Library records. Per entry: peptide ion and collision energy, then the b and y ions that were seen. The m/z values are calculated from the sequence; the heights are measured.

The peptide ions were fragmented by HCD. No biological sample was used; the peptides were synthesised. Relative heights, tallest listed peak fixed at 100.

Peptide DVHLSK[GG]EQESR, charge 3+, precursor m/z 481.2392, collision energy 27
175.119 6 = y1; 215.103 6 = b2; 260.130 5 = y4²⁺; 262.151 29 = y2; 352.162 28 = b3;
391.194 59 = y3; 397.711 6 = b6²⁺; 445.720 6 = y6²⁺; 462.233 100 = b7²⁺; 465.246 16 = b4;
489.236 13 = y7²⁺; 519.252 63 = y4; 526.262 5 = b8²⁺; 545.778 8 = y8²⁺; 552.278 15 = b5;
590.783 3 = b9²⁺; 614.307 37 = y9²⁺; 648.295 39 = y5; 663.842 2 = y10²⁺; 794.416 3 = b6;
923.458 4 = b7; 977.465 5 = y7

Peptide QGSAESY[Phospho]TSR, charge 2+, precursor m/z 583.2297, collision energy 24
175.119 4 = y1; 186.087 12 = b2; 262.151 7 = y2; 273.119 7 = b3; 344.156 4 = b4;
363.199 16 = y3; 411.655 8 = y6²⁺; 447.174 11 = y7²⁺; 473.199 4 = b5; 490.690 11 = y8²⁺;
519.200 2 = y9²⁺; 606.228 23 = y4; 693.260 100 = y5; 822.303 33 = y6; 893.340 16 = y7;
980.372 15 = y8; 1037.394 9 = y9

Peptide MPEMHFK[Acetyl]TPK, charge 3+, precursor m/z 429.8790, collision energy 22
244.166 2 = y2; 465.747 3 = y7²⁺; 515.319 1 = y4; 530.268 4 = y8²⁺; 578.795 100 = y9²⁺;
662.387 3 = y5; 799.446 2 = y6; 930.487 2 = y7

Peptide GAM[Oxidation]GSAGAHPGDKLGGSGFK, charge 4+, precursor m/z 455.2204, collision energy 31
129.066 19 = b2; 147.113 17 = y1; 276.101 10 = b3; 294.181 5 = y2; 333.184 5 = y7²⁺;
351.203 5 = y3; 354.857 18 = y11³⁺; 397.232 4 = y8²⁺; 400.544 5 = y12³⁺; 424.223 4 = y13³⁺;
427.185 10 = b10²⁺; 438.235 4 = y4; 443.230 17 = y14³⁺; 466.909 19 = y15³⁺; 483.256 6 = y10²⁺;
491.192 3 = b6; 495.256 8 = y5; 495.920 11 = y16³⁺; 514.927 10 = y17³⁺; 531.783 100 = y11²⁺;
552.278 71 = y6; 600.312 14 = y12²⁺; 635.831 6 = y13²⁺; 664.341 43 = y14²⁺; 665.362 28 = y7;
699.860 37 = y15²⁺; 743.376 10 = y16²⁺; 771.887 9 = y17²⁺; 793.457 7 = y8; 908.484 3 = y9;
965.505 7 = y10; 1062.558 27 = y11

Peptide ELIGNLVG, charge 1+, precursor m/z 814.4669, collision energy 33
175.108 6 = y2; 243.134 100 = b2; 356.218 37 = b3; 413.239 11 = b4; 527.282 73 = b5;
572.340 9 = y6; 640.366 61 = b6; 739.435 8 = b7

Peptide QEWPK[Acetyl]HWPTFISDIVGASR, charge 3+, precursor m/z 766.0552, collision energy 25
258.108 35 = b2; 390.210 47 = y4; 444.188 8 = b3; 489.278 51 = y5; 602.362 13 = y6;
631.841 16 = y12²⁺; 690.330 14 = b10²⁺; 717.389 34 = y7; 724.880 15 = y13²⁺; 746.872 13 = b11²⁺;
804.421 100 = y8; 848.405 24 = b6; 917.505 39 = y9; 926.989 74 = y16²⁺; 1020.029 85 = y17²⁺;
1064.573 14 = y10; 1262.674 44 = y12

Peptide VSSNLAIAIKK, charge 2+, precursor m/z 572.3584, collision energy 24
147.113 18 = y1; 187.108 41 = b2; 274.140 2 = b3; 275.208 31 = y2; 388.183 9 = b4;
388.292 9 = y3; 435.792 5 = y8²⁺; 459.329 28 = y4; 479.308 76 = y9²⁺; 501.267 20 = b5;
522.824 100 = y10²⁺; 643.450 78 = y6; 685.388 7 = b7; 756.425 5 = b8; 756.534 23 = y7;
869.509 11 = b9; 870.577 20 = y8; 957.609 67 = y9; 997.604 2 = b10; 1044.641 34 = y10

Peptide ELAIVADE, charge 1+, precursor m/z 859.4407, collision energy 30
148.060 5 = y1; 243.134 19 = b2; 263.087 21 = y2; 314.171 100 = b3; 334.124 6 = y3;
427.255 38 = b4; 433.193 7 = y4; 526.324 12 = b5; 597.361 4 = b6

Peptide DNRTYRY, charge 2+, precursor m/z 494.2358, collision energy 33
182.081 6 = y1; 230.077 3 = b2; 338.182 4 = y2; 379.701 2 = y5²⁺; 386.178 3 = b3;
403.699 8 = b6²⁺; 436.722 100 = y6²⁺; 487.226 3 = b4; 501.246 7 = y3; 602.293 13 = y4;
650.289 5 = b5

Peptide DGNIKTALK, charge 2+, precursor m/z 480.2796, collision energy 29
147.113 89 = y1; 173.056 16 = b2; 260.197 23 = y2; 287.099 60 = b3; 331.234 9 = y3;
337.234 2 = y6²⁺; 394.255 29 = y7²⁺; 400.183 14 = b4; 422.766 100 = y8²⁺; 432.282 31 = y4;
560.377 70 = y5; 629.325 11 = b6; 673.461 37 = y6; 700.362 35 = b7; 787.504 10 = y7;
813.446 27 = b8

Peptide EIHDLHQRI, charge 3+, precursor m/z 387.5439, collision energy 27
132.102 16 = y1; 277.164 52 = y4²⁺; 288.203 13 = y2; 333.706 29 = y5²⁺; 391.219 23 = y6²⁺;
416.262 57 = y3; 459.749 100 = y7²⁺; 495.220 8 = b4; 515.265 13 = b8²⁺; 553.320 26 = y4;
666.405 17 = y5; 781.432 24 = y6